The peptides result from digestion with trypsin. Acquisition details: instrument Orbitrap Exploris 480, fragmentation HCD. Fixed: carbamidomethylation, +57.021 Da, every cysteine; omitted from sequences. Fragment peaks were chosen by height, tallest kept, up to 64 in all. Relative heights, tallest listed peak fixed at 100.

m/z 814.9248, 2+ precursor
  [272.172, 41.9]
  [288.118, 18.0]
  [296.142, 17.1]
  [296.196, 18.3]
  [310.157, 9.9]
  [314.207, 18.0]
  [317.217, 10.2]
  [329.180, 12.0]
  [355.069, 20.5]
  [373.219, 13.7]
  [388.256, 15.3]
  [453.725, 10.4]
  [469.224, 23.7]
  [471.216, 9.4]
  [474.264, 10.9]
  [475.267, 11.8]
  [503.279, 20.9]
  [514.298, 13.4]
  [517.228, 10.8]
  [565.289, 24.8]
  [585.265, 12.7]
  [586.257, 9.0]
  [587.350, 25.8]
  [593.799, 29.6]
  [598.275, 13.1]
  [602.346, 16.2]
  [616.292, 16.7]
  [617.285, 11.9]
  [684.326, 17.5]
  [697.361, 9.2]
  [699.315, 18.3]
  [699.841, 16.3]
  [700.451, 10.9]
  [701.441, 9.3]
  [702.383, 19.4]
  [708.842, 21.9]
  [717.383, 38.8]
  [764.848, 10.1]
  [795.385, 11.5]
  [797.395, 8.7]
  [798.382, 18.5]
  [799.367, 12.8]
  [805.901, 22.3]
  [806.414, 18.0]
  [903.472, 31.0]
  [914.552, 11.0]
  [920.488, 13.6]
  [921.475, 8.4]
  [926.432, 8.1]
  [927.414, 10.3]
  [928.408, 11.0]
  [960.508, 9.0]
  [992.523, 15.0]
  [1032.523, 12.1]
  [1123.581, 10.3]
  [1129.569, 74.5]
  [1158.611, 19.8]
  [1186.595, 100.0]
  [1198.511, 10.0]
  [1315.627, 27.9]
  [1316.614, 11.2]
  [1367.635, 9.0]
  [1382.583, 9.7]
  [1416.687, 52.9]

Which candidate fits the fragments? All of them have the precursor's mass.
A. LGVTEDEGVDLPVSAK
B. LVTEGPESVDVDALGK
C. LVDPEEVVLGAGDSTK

Option B, LVTEGPESVDVDALGK. Per candidate, the matched b and y ions number 2 for A, 15 for B and 2 for C.

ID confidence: 0.99
Fragment assignments: {"y12": 1186.595, "y11": 1129.569, "y14": 1416.687, "y7": 717.383, "y9": 903.472, "y12^2": 593.799, "y13": 1315.627, "y11^2": 565.289, "y14^2": 708.842, "y5": 503.279, "b3-H2O": 296.196, "b3": 314.207, "precursor-NH3^2": 806.414, "internal TEG": 288.118, "y14-H2O^2": 699.841, "y6": 602.346, "y4": 388.256, "y10": 1032.523, "b8-H2O": 795.385, "y3": 317.217}